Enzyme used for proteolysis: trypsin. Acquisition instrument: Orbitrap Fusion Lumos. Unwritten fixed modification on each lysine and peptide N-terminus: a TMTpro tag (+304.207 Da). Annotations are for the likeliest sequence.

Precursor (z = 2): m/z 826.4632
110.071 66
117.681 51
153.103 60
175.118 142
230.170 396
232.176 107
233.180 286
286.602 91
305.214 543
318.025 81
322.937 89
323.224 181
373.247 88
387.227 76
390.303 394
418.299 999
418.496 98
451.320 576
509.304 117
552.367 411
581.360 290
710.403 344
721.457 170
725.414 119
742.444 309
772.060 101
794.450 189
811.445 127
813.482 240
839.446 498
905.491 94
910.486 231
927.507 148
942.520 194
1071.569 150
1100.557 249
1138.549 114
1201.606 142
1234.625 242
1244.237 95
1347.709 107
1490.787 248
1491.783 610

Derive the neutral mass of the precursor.
That works out to 1650.912 Da: (m/z − 1.00728) × 2.

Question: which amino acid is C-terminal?
Lysine (K).

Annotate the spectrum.
451.320: y1
552.367: y2
742.444: y3
813.482: y4
942.520: y5
1071.569: y6
1234.625: y7
418.299: b1
581.360: b2
710.403: b3
839.446: b4
910.486: b5
1100.557: b6
1201.606: b7
725.414: y3-NH3
390.303: a1
305.214: whole tag

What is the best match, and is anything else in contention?
IYEEAW(kyn)TK
Estimated confidence: fairly confident

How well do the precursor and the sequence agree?
With a calculated m/z of 826.4630, the error comes to +0.3 ppm.

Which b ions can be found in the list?
b1, b2, b3, b4, b5, b6 and b7.